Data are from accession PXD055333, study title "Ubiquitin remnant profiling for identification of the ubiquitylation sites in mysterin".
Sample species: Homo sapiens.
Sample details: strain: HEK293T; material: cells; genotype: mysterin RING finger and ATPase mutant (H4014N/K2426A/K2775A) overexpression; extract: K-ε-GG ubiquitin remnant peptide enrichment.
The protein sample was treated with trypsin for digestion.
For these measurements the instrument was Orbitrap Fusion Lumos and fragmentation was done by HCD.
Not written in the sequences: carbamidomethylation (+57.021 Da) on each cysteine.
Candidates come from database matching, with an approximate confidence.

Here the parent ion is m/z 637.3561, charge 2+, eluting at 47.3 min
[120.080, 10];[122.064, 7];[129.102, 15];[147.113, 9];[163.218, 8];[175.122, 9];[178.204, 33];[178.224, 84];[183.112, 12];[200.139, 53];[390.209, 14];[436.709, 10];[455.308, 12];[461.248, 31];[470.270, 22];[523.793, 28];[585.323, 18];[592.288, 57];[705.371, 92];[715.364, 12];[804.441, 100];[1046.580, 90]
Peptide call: NIK(+114.04)VIMATNR
P(correct): 50%
Alternatives: NIK(+114.04)VLMATNR (prob. 50%)
These differ only by I and L, which have the same mass.
Fragment matches for the leading candidate: 175.12 y1, 200.14 a2, 390.21 y3, 461.25 y4, 470.27 b3, 523.79 y8^2, 592.29 y5, 705.37 y6, 804.44 y7, 1046.58 y8